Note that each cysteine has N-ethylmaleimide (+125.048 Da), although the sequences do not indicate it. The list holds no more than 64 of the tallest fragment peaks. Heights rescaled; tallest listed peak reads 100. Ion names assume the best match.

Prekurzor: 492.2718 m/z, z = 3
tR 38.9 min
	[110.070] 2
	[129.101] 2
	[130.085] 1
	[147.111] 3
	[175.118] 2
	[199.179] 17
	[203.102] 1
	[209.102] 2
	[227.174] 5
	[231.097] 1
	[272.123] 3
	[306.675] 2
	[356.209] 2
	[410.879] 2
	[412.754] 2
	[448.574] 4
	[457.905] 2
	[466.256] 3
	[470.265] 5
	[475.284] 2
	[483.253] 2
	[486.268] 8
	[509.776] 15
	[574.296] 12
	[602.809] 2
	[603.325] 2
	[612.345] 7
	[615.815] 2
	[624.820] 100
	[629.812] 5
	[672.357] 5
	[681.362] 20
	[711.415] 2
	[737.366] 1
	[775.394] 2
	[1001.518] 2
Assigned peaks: 175.118 = y1 +R, 603.325 = y5, 466.256 = y8++ +ATR, 509.776 = y9++ +S, 574.296 = y10++ +Q[Deamidated], 624.820 = y11++ +T, 681.362 = y12++ +L, 227.174 = b2 +LL, 1001.518 = y9-NH3, 615.815 = y11-H2O++, 672.357 = y12-H2O++, 199.179 = a2, 486.268 = prec-H2O+++, 203.102 = int. TQ[Deamidated]-CO, 231.097 = int. TQ[Deamidated]
Interpretation: LLTQ[Deamidated]SATRPVMTR - near certain
Intensity explained: 78% | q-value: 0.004 | Order not fixed by the main ion series: A6-R8, P9-T12

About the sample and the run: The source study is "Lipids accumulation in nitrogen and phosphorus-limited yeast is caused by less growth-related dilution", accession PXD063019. The study covers Yarrowia lipolytica and Rhodotorula toruloides. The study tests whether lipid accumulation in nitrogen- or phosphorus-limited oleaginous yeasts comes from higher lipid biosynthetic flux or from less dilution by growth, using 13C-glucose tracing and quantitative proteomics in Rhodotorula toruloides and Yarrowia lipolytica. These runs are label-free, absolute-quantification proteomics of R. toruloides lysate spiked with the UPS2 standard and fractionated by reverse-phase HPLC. Experimental condition: strain: IFO0880; material: cells; method: label-free data-dependent acquisition, Orbitrap Fusion Lumos. Digestion of the proteins employed trypsin. Precursor fragmentation: HCD.